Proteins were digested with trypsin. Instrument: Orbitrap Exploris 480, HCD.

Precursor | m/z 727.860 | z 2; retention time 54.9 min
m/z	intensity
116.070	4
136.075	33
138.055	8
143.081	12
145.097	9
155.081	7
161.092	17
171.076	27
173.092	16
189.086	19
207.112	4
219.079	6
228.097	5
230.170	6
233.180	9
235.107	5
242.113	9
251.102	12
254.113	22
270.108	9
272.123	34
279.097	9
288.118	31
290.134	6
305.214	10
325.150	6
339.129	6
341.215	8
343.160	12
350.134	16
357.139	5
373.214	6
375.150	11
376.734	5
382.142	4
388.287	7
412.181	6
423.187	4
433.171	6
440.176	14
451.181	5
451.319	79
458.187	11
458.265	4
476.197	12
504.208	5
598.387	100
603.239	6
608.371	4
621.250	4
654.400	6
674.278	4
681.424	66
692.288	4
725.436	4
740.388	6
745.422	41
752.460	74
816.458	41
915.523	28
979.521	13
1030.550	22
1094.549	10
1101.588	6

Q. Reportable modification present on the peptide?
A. Yes, the peptide has oxidation on M8 and a TMTpro tag on K10.

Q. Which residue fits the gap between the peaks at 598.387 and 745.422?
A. Delta = 147.035; match: methionine (M) with oxidation (residue mass 147.035).

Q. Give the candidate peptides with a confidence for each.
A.
1) TSTADYAM(ox)FK(tmtpro) (0.99)

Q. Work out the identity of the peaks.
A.
451.319	y1 +K(tmtpro)
598.387	y2 +F
745.422	y3 +M(ox)
816.458	y4 +A
979.521	y5 +Y
1094.549	y6 +D
189.086	b2 +TS
290.134	b3 +T
476.197	b5 +AD
681.424	y3-CH4SO
752.460	y4-CH4SO
915.523	y5-CH4SO
1030.550	y6-CH4SO
1101.588	y7-CH4SO
171.076	b2-H2O
272.123	b3-H2O
343.160	b4-H2O
458.187	b5-H2O
621.250	b6-H2O
692.288	b7-H2O
161.092	a2
145.097	int TA-CO
155.081	int TA-H2O
173.092	int TA
207.112	int YA-CO
219.079	int AM(ox)
235.107	int YA
251.102	int DY-CO
270.108	int TAD-H2O
279.097	int DY
288.118	int TAD
350.134	int ADY
375.150	int STAD
382.142	int YAM(ox)
451.181	int TADY
136.075	imm Y
305.214	tag ion